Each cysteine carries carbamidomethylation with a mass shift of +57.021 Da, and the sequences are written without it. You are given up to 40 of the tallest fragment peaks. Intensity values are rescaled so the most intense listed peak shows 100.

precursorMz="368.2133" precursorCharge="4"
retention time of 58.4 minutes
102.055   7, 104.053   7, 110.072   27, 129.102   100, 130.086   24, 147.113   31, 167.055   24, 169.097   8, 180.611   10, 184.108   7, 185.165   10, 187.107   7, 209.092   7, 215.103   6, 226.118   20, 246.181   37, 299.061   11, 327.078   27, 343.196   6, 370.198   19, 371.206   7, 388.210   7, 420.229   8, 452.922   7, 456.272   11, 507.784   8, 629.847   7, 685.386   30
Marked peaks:
147.113 y1+ +K
246.181 y2+ +V
685.386 y6+
343.196 y6++
507.784 y9++ +SNK
452.922 y12+++ +VDK
129.102 y1-H2O+
130.086 y1-NH3+
185.165 a2+
102.055 imm. E
What it could be:
#1 IVDKSNKPNVEVK - very likely
PTMs: none
Error: -0.6 ppm
Backbone bonds with an ion: 5 of 12
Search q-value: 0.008
Organism: Caenorhabditis elegans

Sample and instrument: Material from Caenorhabditis elegans was analysed. The protease here was trypsin. Precursors were fragmented using HCD; instrument: Q Exactive HF.